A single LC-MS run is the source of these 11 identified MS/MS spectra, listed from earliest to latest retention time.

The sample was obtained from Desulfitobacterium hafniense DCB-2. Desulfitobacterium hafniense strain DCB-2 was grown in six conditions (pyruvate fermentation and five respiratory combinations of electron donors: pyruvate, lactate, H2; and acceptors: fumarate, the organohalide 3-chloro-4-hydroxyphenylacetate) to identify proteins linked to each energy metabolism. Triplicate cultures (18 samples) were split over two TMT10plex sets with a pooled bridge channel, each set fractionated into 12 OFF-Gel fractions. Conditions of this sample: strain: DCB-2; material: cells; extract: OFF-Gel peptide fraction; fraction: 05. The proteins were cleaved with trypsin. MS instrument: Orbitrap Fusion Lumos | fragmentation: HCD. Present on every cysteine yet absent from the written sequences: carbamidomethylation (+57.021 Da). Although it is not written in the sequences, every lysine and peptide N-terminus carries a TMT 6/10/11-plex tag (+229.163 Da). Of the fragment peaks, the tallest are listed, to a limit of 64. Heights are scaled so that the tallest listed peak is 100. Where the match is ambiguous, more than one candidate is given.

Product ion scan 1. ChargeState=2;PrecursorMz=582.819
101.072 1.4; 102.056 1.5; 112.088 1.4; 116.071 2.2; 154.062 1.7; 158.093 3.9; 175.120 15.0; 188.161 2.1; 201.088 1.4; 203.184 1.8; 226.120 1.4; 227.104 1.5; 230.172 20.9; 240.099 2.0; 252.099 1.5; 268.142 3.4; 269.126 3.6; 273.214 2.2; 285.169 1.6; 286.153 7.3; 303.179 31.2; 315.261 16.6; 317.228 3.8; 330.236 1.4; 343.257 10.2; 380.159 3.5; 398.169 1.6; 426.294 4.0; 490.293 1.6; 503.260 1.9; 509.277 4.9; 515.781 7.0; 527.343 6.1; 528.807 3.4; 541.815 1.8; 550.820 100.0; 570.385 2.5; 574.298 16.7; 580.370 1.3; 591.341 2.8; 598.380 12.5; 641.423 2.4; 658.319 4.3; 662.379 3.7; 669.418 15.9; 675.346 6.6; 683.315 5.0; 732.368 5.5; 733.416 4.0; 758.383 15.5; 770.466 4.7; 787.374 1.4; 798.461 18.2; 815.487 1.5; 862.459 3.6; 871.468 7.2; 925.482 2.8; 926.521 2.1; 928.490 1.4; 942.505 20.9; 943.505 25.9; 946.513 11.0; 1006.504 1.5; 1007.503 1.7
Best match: LM[Oxidation]TAAEQR
Posterior probability: 0.99
Modifications: oxidation on M2 | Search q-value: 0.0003 | Species: Desulfitobacterium hafniense
Annotated peaks: 101.072 immonium Q | 102.056 immonium E | 112.088 immonium R-NH3 | 158.093 y1-NH3 | 175.120 y1 | 230.172 cleaved tag | 285.169 y2-H2O | 286.153 y2-NH3 | 303.179 y2 | 315.261 a1 | 343.257 b1 | 426.294 b2-CH4SO | 490.293 b2 | 503.260 y4 | 527.343 b3-CH4SO | 550.820 prec-CH4SO++ | 574.298 y5 | 591.341 b3 | 598.380 b4-CH4SO | 658.319 y6-NH3 | 662.379 b4 | 669.418 b5-CH4SO | 675.346 y6 | 733.416 b5 | 758.383 y7-CH4SO | 798.461 b6-CH4SO | 862.459 b6 | 926.521 b7-CH4SO

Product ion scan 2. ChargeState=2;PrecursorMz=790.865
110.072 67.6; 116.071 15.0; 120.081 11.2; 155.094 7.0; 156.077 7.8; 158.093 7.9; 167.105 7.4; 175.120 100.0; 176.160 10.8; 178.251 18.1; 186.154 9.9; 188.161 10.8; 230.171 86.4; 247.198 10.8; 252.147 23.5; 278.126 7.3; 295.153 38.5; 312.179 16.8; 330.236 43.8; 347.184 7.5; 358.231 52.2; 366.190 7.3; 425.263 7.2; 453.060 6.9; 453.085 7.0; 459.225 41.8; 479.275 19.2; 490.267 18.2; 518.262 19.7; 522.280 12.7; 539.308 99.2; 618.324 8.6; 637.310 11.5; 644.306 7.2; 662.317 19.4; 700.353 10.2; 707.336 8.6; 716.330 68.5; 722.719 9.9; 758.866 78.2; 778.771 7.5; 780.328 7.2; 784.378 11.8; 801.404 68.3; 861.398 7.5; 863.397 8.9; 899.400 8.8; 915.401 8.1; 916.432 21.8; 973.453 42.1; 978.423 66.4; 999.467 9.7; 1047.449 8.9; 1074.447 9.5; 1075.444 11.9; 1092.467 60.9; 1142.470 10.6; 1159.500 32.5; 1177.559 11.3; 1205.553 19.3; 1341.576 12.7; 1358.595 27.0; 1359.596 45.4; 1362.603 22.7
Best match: QCM[Oxidation]DFDNLHR
Posterior probability: 0.99
Modifications: oxidation on M3 | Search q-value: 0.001 | Species: Desulfitobacterium hafniense
Annotated peaks: 110.072 immonium H | 120.081 immonium F | 158.093 y1-NH3 | 175.120 y1 | 230.171 cleaved tag | 295.153 y2-NH3 | 312.179 y2 | 330.236 a1 | 358.231 b1 | 425.263 y3 | 490.267 a2 | 518.262 b2 | 522.280 y4-NH3 | 539.308 y4 | 716.330 b4-CH4SO | 758.866 prec-CH4SO++ | 780.328 b4 | 784.378 y6-NH3 | 801.404 y6 | 863.397 b5-CH4SO | 899.400 y7-NH3 | 916.432 y7 | 978.423 b6-CH4SO | 999.467 y8-CH4SO | 1092.467 b7-CH4SO | 1159.500 y9-CH4SO | 1205.553 b8-CH4SO

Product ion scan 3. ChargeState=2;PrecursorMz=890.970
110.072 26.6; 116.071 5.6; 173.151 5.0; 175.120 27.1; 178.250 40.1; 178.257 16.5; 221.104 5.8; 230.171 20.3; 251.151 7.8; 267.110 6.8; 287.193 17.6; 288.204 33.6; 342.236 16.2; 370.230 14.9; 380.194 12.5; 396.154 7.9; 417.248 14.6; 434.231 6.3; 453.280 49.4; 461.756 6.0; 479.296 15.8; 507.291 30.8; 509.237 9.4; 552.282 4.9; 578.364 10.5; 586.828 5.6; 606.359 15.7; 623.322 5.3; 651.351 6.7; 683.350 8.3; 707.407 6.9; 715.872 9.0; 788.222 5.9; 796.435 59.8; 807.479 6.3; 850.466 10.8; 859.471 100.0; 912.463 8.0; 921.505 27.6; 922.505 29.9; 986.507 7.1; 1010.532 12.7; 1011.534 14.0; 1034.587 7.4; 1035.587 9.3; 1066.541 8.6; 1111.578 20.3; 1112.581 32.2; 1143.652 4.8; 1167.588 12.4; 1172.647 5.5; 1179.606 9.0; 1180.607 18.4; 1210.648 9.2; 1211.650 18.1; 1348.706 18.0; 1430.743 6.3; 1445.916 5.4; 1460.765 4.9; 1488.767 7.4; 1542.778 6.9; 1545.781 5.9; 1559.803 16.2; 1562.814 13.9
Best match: GM[Oxidation]HVTVDIHEEIR
Posterior probability: 0.99
Modifications: oxidation on M2 | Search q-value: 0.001 | Species: Desulfitobacterium hafniense
Annotated peaks: 110.072 immonium H | 175.120 y1 | 230.171 cleaved tag | 287.193 b1 | 288.204 y2 | 370.230 b2-CH4SO | 380.194 int IHE | 396.154 int HEE | 417.248 y3 | 434.231 b2 | 507.291 b3-CH4SO | 509.237 int IHEE | 606.359 b4-CH4SO | 683.350 y5 | 707.407 b5-CH4SO | 796.435 y6 | 921.505 b7-CH4SO | 922.505 b7-CH4SO isotope | 1010.532 y8 | 1011.534 y8 isotope | 1034.587 b8-CH4SO | 1035.587 b8-CH4SO isotope | 1111.578 y9 | 1210.648 y10 | 1430.743 y12-CH4SO

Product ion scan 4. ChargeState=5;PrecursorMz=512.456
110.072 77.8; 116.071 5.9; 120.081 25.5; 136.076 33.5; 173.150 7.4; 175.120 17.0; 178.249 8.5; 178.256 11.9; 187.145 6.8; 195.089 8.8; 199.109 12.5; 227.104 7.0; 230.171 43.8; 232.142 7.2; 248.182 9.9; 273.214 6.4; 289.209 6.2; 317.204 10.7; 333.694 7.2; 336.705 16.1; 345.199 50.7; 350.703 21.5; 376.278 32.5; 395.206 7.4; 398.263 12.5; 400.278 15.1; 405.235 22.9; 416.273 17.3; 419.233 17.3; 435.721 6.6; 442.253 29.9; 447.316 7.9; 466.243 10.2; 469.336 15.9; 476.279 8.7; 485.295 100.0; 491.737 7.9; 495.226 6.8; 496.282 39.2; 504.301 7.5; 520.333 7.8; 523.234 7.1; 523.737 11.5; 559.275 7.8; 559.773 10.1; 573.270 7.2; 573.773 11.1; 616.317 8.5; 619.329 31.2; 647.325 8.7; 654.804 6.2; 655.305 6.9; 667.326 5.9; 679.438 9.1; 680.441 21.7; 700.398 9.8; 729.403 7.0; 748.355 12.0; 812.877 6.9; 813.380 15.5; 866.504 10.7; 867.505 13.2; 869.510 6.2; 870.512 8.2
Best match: RNAEHPEYTDRFEAFAYGR
Posterior probability: 0.99
Modifications: only the fixed ones | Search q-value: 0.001 | Species: Desulfitobacterium hafniense
Annotated peaks: 110.072 immonium H | 120.081 immonium F | 136.076 immonium Y | 175.120 y1 | 230.171 cleaved tag | 232.142 y2 | 350.703 b4++ | 395.206 y3 | 419.233 b5++ | 466.243 y4 | 495.226 int FEAF | 667.326 y6-NH3 | 700.398 b4 | 748.355 y12++ | 812.877 y13++

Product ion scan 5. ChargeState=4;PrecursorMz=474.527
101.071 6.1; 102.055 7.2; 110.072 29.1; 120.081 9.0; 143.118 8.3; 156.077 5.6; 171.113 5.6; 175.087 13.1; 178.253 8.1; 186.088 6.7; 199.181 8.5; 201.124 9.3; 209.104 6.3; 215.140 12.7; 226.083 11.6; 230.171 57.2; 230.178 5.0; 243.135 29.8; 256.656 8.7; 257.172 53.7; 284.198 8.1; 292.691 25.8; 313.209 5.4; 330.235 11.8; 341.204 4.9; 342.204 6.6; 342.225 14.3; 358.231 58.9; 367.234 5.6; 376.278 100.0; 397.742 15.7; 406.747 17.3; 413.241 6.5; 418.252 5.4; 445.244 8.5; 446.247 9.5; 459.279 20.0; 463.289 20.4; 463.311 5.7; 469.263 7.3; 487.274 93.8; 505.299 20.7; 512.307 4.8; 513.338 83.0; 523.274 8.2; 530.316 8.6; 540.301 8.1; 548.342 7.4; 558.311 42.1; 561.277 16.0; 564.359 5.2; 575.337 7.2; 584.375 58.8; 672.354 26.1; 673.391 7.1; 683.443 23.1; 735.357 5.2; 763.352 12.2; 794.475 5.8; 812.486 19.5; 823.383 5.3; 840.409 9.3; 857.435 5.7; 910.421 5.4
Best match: QEANQGLIEVAHK
Posterior probability: 0.99
Modifications: only the fixed ones | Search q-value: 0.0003 | Species: Desulfitobacterium hafniense
Annotated peaks: 101.071 immonium Q | 102.055 immonium E | 110.072 immonium H | 143.118 int GL-CO | 171.113 int GL | 186.088 int AN | 209.104 int AH | 215.140 int IE-CO | 230.171 cleaved tag | 243.135 int IE | 257.172 y2++ | 284.198 int GLI | 292.691 y3++ | 330.235 a1 | 342.204 int IEV | 342.225 y4++ | 358.231 b1 | 376.278 y1 | 397.742 y5-H2O++ | 406.747 y5++ | 413.241 int GLIE | 459.279 a2 | 463.289 y6++ | 469.263 b2-H2O | 487.274 b2 | 513.338 y2 | 530.316 a3 | 540.301 b3-H2O | 548.342 y8++ | 558.311 b3 | 584.375 y3 | 672.354 b4 | 683.443 y4 | 794.475 y5-H2O | 812.486 y5 | 840.409 b6-NH3 | 857.435 b6

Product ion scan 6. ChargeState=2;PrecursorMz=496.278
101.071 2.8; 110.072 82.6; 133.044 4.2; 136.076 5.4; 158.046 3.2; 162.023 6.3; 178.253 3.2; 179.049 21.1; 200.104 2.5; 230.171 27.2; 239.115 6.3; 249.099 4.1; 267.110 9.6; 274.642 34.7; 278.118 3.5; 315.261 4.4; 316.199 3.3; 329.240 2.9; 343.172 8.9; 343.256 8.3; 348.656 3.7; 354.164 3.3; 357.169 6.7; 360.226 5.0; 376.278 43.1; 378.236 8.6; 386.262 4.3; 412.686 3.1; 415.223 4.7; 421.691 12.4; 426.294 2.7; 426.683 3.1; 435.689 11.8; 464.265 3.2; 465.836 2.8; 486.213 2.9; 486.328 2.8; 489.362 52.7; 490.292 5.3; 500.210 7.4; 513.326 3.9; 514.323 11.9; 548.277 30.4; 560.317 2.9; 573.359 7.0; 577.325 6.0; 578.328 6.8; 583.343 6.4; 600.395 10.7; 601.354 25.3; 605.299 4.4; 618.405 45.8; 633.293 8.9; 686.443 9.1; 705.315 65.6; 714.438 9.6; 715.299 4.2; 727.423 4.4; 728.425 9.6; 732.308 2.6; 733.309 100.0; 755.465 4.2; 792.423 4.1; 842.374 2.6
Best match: VGQSLVC
Posterior probability: 0.90
Modifications: only the fixed ones | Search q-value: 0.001 | Species: Desulfitobacterium hafniense
Annotated peaks: 101.071 immonium Q | 133.044 immonium C(cam) | 179.049 y1 | 230.171 cleaved tag | 278.118 y2 | 329.240 b1 | 386.262 b2 | 486.328 a3 | 514.323 b3 | 573.359 a4 | 583.343 b4-H2O | 601.354 b4 | 686.443 a5 | 714.438 b5

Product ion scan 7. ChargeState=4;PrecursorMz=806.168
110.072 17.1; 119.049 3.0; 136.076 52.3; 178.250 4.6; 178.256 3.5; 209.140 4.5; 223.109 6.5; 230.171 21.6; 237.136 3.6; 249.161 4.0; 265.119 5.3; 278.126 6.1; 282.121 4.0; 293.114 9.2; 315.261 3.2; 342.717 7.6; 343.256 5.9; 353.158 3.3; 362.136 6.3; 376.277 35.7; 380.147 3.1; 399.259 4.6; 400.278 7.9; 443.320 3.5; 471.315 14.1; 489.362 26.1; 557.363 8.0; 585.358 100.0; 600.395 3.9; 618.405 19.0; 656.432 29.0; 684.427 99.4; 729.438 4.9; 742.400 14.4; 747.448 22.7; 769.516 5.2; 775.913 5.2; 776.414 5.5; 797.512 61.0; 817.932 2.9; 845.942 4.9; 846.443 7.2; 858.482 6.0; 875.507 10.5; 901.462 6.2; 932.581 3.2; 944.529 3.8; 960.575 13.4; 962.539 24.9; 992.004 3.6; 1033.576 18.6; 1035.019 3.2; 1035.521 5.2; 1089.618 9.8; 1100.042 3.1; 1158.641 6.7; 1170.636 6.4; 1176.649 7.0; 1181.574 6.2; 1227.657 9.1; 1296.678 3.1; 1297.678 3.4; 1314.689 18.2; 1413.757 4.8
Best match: LGANVIYESYQGM[Oxidation]HVSGHASQEELK
Posterior probability: 0.99
Modifications: oxidation on M13 | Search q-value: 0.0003 | Species: Desulfitobacterium hafniense
Annotated peaks: 110.072 immonium H | 136.076 immonium Y | 209.140 int HV-CO | 230.171 cleaved tag | 237.136 int HV | 265.119 int YE-CO | 282.121 int SGH | 293.114 int YE | 315.261 a1 | 343.256 b1 | 353.158 int SGHA | 362.136 int YES-H2O | 376.277 y1 | 380.147 int YES | 400.278 b2 | 443.320 a3 | 471.315 b3 | 489.362 y2 | 557.363 a4 | 585.358 b4 | 600.395 y3-H2O | 618.405 y3 | 656.432 a5 | 684.427 b5 | 729.438 y4-H2O | 747.448 y4 | 769.516 a6 | 775.913 y12++ | 776.414 y12++ isotope | 797.512 b6 | 858.482 y5-NH3 | 875.507 y5 | 932.581 a7 | 944.529 y6-H2O | 960.575 b7 | 962.539 y6 | 1033.576 y7 | 1089.618 b8 | 1158.641 b9-H2O | 1170.636 y8 | 1176.649 b9 | 1227.657 y9 | 1296.678 y10-H2O | 1297.678 y10-H2O isotope | 1314.689 y10 | 1413.757 y11

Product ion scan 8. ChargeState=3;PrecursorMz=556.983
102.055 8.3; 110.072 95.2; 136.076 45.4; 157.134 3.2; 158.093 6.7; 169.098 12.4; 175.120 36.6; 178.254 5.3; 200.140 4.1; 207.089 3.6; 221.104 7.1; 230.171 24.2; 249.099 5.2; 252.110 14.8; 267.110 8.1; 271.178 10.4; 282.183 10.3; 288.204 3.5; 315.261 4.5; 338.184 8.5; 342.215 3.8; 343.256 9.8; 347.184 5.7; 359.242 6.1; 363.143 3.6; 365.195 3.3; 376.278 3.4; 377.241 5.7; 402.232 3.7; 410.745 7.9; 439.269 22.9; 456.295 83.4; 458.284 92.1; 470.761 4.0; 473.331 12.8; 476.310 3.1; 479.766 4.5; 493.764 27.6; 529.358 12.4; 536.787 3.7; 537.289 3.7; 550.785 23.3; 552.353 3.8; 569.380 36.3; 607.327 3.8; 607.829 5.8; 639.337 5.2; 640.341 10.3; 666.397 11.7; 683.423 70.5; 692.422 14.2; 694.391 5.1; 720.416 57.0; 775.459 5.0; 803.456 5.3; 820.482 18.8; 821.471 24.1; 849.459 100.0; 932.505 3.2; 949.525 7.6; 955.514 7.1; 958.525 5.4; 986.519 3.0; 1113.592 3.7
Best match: LDVYEHNLPAIR
Posterior probability: 0.99
Modifications: only the fixed ones | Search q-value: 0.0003 | Species: Desulfitobacterium hafniense
Annotated peaks: 102.055 immonium E | 110.072 immonium H | 136.076 immonium Y | 158.093 y1-NH3 | 169.098 int PA | 175.120 y1 | 230.171 cleaved tag | 249.099 int EH-H2O | 252.110 int HN | 267.110 int EH | 271.178 y2-NH3 | 282.183 int LPA | 288.204 y2 | 315.261 a1 | 342.215 y6++ | 343.256 b1 | 359.242 y3 | 365.195 int HNL | 402.232 y7-NH3++ | 410.745 y7++ | 439.269 y4-NH3 | 456.295 y4 | 458.284 b2 | 493.764 b6++ | 529.358 a3 | 550.785 b7++ | 552.353 y5-NH3 | 569.380 y5 | 607.327 b8++ | 666.397 y6-NH3 | 683.423 y6 | 692.422 a4 | 720.416 b4 | 803.456 y7-NH3 | 820.482 y7 | 821.471 a5 | 849.459 b5 | 932.505 y8-NH3 | 949.525 y8 | 958.525 a6 | 986.519 b6

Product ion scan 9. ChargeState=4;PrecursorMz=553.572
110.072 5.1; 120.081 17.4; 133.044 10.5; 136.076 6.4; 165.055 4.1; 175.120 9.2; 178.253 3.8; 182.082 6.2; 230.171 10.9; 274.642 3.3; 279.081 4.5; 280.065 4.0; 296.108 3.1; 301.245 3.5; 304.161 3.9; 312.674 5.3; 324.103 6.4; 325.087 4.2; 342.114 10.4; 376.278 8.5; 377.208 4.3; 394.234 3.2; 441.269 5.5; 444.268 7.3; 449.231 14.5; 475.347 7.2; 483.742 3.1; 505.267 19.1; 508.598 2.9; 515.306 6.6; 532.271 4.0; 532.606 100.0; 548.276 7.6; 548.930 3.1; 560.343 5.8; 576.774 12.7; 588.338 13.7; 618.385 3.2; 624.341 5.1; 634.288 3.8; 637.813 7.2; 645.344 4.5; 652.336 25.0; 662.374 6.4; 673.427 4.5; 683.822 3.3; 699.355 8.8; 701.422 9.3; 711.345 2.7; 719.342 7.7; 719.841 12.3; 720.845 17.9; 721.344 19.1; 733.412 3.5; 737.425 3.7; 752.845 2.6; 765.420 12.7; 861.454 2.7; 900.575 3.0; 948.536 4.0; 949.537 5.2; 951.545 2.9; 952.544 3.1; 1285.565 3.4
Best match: EGVFAAGDVVHGPATVVK
Posterior probability: 0.90
Modifications: only the fixed ones | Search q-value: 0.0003 | Species: Desulfitobacterium hafniense
Annotated peaks: 110.072 immonium H | 120.081 immonium F | 230.171 cleaved tag | 376.278 y1 | 475.347 y2 | 515.306 b3 | 560.343 y9-NH3++ | 618.385 y10++ | 662.374 b4 | 733.412 b5 | 900.575 y7

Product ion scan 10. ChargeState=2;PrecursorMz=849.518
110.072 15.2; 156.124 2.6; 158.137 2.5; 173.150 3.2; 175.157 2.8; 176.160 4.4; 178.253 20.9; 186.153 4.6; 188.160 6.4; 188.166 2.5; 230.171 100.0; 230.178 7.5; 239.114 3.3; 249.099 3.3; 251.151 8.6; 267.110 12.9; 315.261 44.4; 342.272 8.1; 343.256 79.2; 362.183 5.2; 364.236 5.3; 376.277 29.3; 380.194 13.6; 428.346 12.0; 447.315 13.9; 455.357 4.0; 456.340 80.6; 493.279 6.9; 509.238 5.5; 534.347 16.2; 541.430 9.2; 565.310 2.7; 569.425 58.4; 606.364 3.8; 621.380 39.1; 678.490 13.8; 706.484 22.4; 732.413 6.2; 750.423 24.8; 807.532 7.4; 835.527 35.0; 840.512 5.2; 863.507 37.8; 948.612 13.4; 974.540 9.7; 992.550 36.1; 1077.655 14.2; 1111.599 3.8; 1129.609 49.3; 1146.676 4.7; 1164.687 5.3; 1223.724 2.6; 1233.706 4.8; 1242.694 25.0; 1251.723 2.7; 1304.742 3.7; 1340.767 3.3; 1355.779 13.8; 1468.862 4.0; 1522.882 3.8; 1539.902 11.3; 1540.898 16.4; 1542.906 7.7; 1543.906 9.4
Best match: IILHELESSAK
Posterior probability: 0.99
Modifications: only the fixed ones | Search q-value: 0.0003 | Species: Desulfitobacterium hafniense
Annotated peaks: 110.072 immonium H | 230.171 cleaved tag | 239.114 int HE-CO | 249.099 int HE-H2O | 251.151 int LH | 267.110 int HE | 315.261 a1 | 343.256 b1 | 362.183 int LHE-H2O | 364.236 int ILH | 376.277 y1 | 380.194 int LHE | 428.346 a2 | 447.315 y2 | 456.340 b2 | 493.279 int ILHE | 509.238 int HELE | 534.347 y3 | 541.430 a3 | 565.310 y8++ | 569.425 b3 | 621.380 y4 | 678.490 a4 | 706.484 b4 | 732.413 y5-H2O | 750.423 y5 | 807.532 a5 | 835.527 b5 | 840.512 prec-H2O++ | 863.507 y6 | 948.612 b6 | 974.540 y7-H2O | 992.550 y7 | 1077.655 b7 | 1111.599 y8-H2O | 1129.609 y8 | 1146.676 b8-H2O | 1164.687 b8 | 1223.724 a9 | 1233.706 b9-H2O | 1242.694 y9 | 1251.723 b9 | 1304.742 b10-H2O | 1355.779 y10

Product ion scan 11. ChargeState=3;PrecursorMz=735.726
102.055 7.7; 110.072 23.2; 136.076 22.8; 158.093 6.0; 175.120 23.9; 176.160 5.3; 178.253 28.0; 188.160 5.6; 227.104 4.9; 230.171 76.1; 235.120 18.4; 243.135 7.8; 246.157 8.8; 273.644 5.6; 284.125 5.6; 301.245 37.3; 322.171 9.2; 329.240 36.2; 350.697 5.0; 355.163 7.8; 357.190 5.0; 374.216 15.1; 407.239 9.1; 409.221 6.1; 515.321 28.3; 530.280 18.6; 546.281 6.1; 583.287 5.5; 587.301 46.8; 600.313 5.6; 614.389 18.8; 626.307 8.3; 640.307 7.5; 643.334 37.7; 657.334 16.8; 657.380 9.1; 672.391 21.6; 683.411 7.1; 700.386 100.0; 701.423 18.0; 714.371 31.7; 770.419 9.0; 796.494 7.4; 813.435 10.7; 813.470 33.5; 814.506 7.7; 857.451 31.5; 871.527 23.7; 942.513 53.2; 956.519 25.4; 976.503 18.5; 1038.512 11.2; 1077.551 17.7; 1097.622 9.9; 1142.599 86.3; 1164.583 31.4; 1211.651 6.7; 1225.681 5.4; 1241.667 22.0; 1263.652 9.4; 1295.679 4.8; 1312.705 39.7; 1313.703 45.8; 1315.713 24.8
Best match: NADGLIEVSTYVAPHYAR
Posterior probability: 0.99
Modifications: only the fixed ones | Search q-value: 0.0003 | Species: Desulfitobacterium hafniense
Annotated peaks: 102.055 immonium E | 110.072 immonium H | 136.076 immonium Y | 158.093 y1-NH3 | 175.120 y1 | 230.171 cleaved tag | 235.120 int PH | 243.135 int IE | 246.157 y2 | 273.644 y4++ | 322.171 y5++ | 409.221 y3 | 530.280 b3 | 546.281 y4 | 587.301 b4 | 626.307 y5-NH3 | 643.334 y5 | 672.391 a5 | 700.386 b5 | 714.371 y6 | 813.435 y7 | 813.470 b6 | 942.513 b7 | 976.503 y8 | 1077.551 y9 | 1164.583 y10 | 1211.651 b10-H2O | 1263.652 y11